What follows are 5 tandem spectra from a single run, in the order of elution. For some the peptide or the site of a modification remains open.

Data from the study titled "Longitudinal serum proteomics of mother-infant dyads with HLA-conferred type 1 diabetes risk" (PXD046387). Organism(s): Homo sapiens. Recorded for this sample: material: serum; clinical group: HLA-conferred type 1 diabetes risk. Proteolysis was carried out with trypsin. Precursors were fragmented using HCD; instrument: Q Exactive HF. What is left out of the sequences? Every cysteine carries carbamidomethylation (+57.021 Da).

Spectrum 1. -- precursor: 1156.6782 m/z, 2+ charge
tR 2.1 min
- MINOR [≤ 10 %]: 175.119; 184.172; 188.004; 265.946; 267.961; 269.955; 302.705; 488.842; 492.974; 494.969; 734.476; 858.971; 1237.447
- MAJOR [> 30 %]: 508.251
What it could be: unidentified

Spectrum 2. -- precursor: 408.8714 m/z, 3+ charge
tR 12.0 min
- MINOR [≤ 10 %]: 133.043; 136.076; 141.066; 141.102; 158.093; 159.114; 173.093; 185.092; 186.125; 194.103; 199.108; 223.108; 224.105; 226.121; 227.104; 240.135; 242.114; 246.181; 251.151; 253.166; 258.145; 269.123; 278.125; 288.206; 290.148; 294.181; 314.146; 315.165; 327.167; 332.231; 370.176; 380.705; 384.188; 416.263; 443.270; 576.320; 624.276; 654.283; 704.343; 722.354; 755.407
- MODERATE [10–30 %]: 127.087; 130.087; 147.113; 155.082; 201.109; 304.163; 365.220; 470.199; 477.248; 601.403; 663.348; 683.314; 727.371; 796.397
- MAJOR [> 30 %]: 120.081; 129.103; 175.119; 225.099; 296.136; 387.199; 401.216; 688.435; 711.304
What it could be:
- D[-18.0106]SERPSGIPER: 0.50
- DS[-18.0106]ERPSGIPER: 0.20
- DSE[-18.0106]RPSGIPER: 0.20
The site of the modification is ambiguous.
Annotated peaks for the first candidate:
158.093: y1-NH3
175.119: y1
201.109: y3++
224.105: int. PSG-H2O
240.135: int. SGI-H2O
242.114: int. PSG
258.145: int. SGI
304.163: y2
384.188: y3-NH3
401.216: y3
470.199: b4
654.283: b6
683.314: a7
711.304: b7
755.407: y7

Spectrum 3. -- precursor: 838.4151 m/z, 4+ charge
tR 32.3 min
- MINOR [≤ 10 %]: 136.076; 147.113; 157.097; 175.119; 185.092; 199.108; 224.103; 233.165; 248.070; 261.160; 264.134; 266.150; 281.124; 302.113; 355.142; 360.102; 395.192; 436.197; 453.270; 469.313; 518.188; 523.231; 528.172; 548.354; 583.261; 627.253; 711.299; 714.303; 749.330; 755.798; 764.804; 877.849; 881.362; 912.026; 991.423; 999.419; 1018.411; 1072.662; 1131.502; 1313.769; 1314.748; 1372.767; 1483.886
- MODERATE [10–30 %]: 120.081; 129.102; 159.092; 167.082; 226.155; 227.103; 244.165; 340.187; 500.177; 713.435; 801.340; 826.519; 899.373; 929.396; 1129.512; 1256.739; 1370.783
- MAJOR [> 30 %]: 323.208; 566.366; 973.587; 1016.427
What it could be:
- SCDKTHTCPPCP[+15.9949]APELLGGPSVFLFPPKPK: 0.20
- SCDKTHTCP[+15.9949]PCPAPELLGGPSVFLFPPKPK: 0.20
- SCDKTHTCPP[+15.9949]CPAPELLGGPSVFLFPPKPK: 0.20
- SCDKTH[+15.9949]TCPPCPAPELLGGPSVFLFPPKPK: 0.10
The site of the modification is ambiguous.
Annotated peaks for the first candidate:
120.081: imm(F)
129.102: y1-H2O
147.113: y1
157.097: int. P[+15.9949]A-CO
185.092: int. P[+15.9949]A
199.108: int. PE-CO
226.155: y2-H2O
227.103: int. PE
233.165: int. FL-CO
244.165: y2
248.070: b2
261.160: int. FL
323.208: int. PPK
340.187: int. PEL
355.142: int. CPP
453.270: int. PELL
469.313: y4
566.366: y5
713.435: y6
755.798: b13-H2O++
764.804: b13++
826.519: y7
877.849: b15++
912.026: y17++
973.587: y8
1072.662: y9
1256.739: y11
1313.769: y12
1370.783: y13

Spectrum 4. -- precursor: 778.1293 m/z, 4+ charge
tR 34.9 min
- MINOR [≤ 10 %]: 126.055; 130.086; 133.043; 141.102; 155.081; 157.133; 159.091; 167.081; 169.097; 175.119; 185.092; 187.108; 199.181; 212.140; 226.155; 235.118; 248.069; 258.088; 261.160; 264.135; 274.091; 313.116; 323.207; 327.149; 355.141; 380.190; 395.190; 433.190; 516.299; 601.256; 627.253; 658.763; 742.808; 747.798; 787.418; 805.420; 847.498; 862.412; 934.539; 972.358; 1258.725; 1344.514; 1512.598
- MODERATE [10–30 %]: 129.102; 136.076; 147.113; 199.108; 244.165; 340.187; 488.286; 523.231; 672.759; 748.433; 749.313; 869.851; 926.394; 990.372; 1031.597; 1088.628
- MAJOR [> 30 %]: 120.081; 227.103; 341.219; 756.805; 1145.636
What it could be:
- SCDKTHTCPPCPAPELLGGPSVFLFPPK: 0.99
Modified residues: only the fixed ones | Formula: C139H213N35O40S3 | Matched intensity: 81%
Annotated peaks:
120.081: imm(F)
129.102: y1-H2O
130.086: y1-NH3
133.043: imm(C(cam))
141.102: int. PA-CO
147.113: y1
155.081: int. GP
167.081: int. PS-H2O
169.097: int. PA
185.092: int. PS
187.108: int. SV
199.108: int. PE-CO
226.155: y2-H2O
227.103: int. PE
244.165: y2
248.069: b2
258.088: int. CP
261.160: int. FL
323.207: y3-H2O
340.187: int. PEL
341.219: y3
355.141: int. CPP
395.190: int. PAPE
488.286: y4
516.299: y9++
523.231: int. PPCPA
672.759: b11++
747.798: b13-H2O++
748.433: y6
756.805: b13++
847.498: y7
869.851: b15++
926.394: b16++
934.539: y8
972.358: b8-H2O
990.372: b8
1031.597: y9
1145.636: y11
1258.725: y12
1344.514: b11
1512.598: b13

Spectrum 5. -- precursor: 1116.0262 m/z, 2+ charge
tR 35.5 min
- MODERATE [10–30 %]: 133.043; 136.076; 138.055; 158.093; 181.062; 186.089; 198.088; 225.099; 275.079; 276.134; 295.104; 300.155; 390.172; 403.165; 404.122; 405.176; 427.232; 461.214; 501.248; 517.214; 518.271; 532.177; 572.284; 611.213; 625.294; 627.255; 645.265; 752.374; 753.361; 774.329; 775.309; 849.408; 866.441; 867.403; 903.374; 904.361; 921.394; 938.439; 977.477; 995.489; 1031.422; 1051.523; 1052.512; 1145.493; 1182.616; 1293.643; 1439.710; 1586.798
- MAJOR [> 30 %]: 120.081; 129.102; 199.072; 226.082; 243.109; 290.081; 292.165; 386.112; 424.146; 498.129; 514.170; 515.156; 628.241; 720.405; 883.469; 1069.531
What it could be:
- QNCELFEQLGEYKFQNAL: 0.99
Modified residues: only the fixed ones | Formula: C99H147N25O32S | Matched intensity: 72%
Annotated peaks:
120.081: imm(F)
133.043: imm(C(cam))
136.076: imm(Y)
158.093: int. NA-CO
186.089: int. NA
225.099: b2-H2O
226.082: b2-NH3
243.109: b2
275.079: int. NC
276.134: int. FQ
290.081: int. CE
292.165: int. YK
300.155: y3-NH3
386.112: b3-NH3
403.165: int. CEL
404.122: int. NCE
405.176: int. FEQ
427.232: y4-H2O
461.214: int. FQNA
514.170: b4-H2O
515.156: b4-NH3
518.271: int. KFQN
532.177: b4
627.255: b5-H2O
628.241: b5-NH3
645.265: b5
720.405: y6
774.329: b6-H2O
775.309: b6-NH3
866.441: y7-NH3
883.469: y7
903.374: b7-H2O
904.361: b7-NH3
995.489: y8-NH3
1031.422: b8-H2O
1051.523: y9-H2O
1052.512: y9-NH3
1069.531: y9
1145.493: b9-NH3
1182.616: y10
1293.643: y11-NH3
1439.710: y12
1586.798: y13